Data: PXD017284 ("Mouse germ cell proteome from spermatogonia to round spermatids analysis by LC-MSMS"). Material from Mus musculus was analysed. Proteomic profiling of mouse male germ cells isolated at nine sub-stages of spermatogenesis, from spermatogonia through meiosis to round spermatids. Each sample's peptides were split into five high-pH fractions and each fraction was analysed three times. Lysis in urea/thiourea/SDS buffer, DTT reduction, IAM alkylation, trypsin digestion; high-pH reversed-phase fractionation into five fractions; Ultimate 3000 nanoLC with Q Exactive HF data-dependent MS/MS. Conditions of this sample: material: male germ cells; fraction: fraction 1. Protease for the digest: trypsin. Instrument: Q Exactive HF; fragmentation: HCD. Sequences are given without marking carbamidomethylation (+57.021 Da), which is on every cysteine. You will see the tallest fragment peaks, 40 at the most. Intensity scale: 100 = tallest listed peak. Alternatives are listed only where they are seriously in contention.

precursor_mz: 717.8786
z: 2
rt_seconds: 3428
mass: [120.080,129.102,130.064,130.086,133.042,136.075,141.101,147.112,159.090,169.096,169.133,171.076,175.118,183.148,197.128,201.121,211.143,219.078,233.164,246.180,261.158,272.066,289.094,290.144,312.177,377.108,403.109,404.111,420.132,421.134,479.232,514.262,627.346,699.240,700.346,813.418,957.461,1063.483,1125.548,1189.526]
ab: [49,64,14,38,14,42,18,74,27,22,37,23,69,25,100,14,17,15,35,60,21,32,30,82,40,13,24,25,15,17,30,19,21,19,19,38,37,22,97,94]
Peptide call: VPIPAPNEVLN(+0.98)DR
P(correct): 0.80
Precursor neutral mass: 1433.743 Da
Explained peaks:
* 175.118 = y1
* 290.144 = y2
* 957.461 = y8
* 479.232 = y8++
* 1125.548 = y10
* 197.128 = b2
* 169.133 = a2